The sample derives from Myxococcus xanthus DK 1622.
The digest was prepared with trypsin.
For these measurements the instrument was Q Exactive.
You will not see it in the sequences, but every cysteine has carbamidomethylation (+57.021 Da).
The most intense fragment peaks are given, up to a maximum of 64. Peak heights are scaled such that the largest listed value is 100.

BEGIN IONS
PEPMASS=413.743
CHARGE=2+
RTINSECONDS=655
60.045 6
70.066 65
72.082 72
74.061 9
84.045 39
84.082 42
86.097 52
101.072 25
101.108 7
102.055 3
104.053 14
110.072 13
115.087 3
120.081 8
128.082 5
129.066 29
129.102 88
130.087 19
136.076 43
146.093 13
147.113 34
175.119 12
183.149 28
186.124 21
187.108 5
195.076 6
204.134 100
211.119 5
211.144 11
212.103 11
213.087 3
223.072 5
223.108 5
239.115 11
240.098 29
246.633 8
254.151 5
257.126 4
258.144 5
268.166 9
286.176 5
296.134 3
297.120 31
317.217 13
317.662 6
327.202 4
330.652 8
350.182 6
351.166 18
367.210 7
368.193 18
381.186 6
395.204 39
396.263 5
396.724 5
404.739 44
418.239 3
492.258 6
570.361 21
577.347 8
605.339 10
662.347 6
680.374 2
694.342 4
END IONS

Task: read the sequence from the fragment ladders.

Since the precursor at m/z 413.743 has charge 2+, its neutral mass is 825.471 Da.

y series | from C-terminus | start H2O + H+ (19.018):
y1 147.113: +128.095 = K
y2 204.134: +57.021 = G
y3 317.217: +113.083 = L/I
y 570.361: +253.144 = perhaps P + R (order unknown)
Whole peptide (MH+) minus the last y ion: 256.12 = perhaps Q + Q

Beginning at a proton (1.007), read the b ions from the N-terminus:
b2 257.126: +256.119 = perhaps Q + Q
b 680.374: +423.248 = residues left unassigned
Delta (MH+ - H2O - last b): 128.09 = K

Result: <gap 256.119><gap 253.144>LGK, incomplete where a mass is shown. Leu and Ile weigh the same, so both are written L.

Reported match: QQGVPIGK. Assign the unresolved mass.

256.119: QQ, 256.117 by calculation
253.144: GVP, 253.143 by calculation
The peptide's calculated mass is 825.471 Da.

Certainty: 99%
Peak labels: 70.07 is imm P, 72.08 is imm V, 84.05 is imm Q-NH3, 84.08 is imm K-NH3, 86.10 is imm L/I, 101.07 is a1+, 101.11 is imm K, 129.10 is y1-H2O+, 130.09 is y1-NH3+, 147.11 is y1+, 183.15 is PI-CO internal, 186.12 is y2-H2O+, 187.11 is y2-NH3+, 204.13 is y2+, 211.14 is PI internal, 239.12 is b2-H2O+, 240.10 is b2-NH3+, 254.15 is GVP internal, 257.13 is b2+, 268.17 is PIG internal, 296.13 is b3-H2O+, 297.12 is b3-NH3+, 317.22 is y3+, 395.20 is b4-H2O+, 396.26 is y4-H2O+, 404.74 is parent-H2O++, 492.26 is b5-H2O+, 570.36 is y6+, 605.34 is b6-H2O+, 680.37 is b7+